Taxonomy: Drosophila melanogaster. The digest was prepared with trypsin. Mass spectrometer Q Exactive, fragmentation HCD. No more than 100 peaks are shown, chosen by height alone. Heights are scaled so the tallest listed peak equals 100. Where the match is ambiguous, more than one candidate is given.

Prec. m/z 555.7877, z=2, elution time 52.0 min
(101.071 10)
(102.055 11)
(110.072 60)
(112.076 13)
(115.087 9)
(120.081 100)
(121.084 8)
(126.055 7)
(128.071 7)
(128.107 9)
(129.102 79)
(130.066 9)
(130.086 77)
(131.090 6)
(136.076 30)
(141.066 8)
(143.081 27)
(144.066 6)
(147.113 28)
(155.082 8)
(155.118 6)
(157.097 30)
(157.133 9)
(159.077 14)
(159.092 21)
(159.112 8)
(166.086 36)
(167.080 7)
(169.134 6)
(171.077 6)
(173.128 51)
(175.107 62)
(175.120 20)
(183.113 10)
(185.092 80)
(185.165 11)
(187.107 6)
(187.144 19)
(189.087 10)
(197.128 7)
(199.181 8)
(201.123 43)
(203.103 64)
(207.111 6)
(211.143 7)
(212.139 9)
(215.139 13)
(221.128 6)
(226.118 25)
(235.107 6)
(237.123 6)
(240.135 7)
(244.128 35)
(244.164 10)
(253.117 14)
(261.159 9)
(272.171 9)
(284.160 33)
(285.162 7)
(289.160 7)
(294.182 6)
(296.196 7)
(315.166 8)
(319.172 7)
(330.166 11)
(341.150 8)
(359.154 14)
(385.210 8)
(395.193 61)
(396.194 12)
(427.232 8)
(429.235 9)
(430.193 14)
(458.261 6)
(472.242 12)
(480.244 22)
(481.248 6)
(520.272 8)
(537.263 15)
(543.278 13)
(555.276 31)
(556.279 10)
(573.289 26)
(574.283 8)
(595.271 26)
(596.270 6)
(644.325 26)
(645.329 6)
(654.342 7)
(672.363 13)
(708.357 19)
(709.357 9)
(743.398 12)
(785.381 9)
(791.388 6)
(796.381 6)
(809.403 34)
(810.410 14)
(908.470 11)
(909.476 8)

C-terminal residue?
Phenylalanine, i.e. F.

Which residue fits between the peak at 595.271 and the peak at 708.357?
It works out to 113.086, which fits leucine or isoleucine (L/I) (residue mass 113.084).

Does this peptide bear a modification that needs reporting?
No, none.

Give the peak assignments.
y1 +F (166.086), y2 +A (237.123), y4 +KD (480.244), y5 +D (595.271), y6 +L (708.357), y7 +T (809.403), y8 +V (908.470), b2 +TT (203.103), y7-H2O (791.388), b2-H2O (185.092), b3-H2O (284.160), b4-H2O (385.210), a2 (175.107), KDA internal (315.166), TLD internal (330.166), DKD internal (359.154), VTLD internal (429.235), DKDA internal (430.193), TLDK internal (458.261), LDKD internal (472.242), immonium F (120.081), immonium F 13C (121.084), b3-H2O 13C (285.162), y4 13C (481.248), y5 13C (596.270), y6 13C (709.357), y7 13C (810.410), y8 13C (909.476)

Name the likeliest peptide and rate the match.
  TTVTLDKDAF | 99%

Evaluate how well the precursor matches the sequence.
Compared with the calculated m/z (555.7875), the error amounts to +0.4 ppm.

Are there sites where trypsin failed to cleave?
The chain stayed uncut after K7, which makes 1.

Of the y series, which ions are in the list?
y1, y2, y4, y5, y6, y7 and y8.